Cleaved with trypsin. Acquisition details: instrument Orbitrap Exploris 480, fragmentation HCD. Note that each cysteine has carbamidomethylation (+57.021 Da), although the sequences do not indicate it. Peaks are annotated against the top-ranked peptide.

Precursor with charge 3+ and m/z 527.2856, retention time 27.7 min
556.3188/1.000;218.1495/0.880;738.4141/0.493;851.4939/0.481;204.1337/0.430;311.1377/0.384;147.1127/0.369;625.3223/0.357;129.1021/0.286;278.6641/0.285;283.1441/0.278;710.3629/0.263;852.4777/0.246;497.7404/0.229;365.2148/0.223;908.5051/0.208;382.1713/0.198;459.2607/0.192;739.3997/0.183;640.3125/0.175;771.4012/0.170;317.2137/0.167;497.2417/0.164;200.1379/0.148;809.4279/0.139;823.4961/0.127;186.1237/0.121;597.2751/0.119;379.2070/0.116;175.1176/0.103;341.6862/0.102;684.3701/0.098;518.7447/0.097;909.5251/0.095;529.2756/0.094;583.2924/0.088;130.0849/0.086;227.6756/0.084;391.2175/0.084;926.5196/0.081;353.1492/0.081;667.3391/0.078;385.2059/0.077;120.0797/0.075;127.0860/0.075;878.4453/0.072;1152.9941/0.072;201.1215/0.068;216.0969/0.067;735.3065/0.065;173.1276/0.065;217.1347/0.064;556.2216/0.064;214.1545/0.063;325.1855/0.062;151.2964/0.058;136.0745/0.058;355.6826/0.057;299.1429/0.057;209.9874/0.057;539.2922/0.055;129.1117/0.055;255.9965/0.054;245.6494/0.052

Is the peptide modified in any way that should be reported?
No modification to report.

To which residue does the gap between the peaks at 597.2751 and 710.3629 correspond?
Gap: 113.0878 | Match: leucine or isoleucine (L/I) | Residue mass: 113.0841

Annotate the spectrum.
129.1117 imm R; 175.1176 y1; 217.1347 a2; 278.6641 y5²⁺; 299.1429 b5²⁺; 355.6826 b6²⁺; 379.2070 int HQL; 459.2607 y4; 539.2922 y5-NH3; 556.3188 y5; 597.2751 b5; 667.3391 y6-NH3; 684.3701 y6; 710.3629 b6; 771.4012 y7; 809.4279 b7; 852.4777 y8-H2O; 878.4453 b8-H2O

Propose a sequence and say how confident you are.
MLSHQLVSQPGLNR
Reliability: confident
Probable second peptide in the scan: RIPEEILGK/2 at m/z 527.82, with 147.1127 y1; 204.1337 y2; 317.2137 y3; 625.3223 b5; 738.4141 b6; 851.4939 b7